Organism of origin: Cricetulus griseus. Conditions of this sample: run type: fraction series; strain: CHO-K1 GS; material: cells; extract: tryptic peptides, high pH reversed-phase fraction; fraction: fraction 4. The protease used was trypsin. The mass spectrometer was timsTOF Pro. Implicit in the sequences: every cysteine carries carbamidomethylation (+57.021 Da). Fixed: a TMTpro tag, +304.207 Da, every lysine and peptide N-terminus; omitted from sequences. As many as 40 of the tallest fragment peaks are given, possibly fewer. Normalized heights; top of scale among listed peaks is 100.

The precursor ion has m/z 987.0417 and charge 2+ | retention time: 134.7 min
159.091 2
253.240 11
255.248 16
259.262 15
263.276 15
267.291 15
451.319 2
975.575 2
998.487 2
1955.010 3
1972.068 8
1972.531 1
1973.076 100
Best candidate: WTSTSMPWAAVK
Estimated probability: 0.60
Measured neutral mass: 1972.069 Da
Labelled peaks:
451.319  y1
998.487  b6
1973.076  p
159.091  immonium W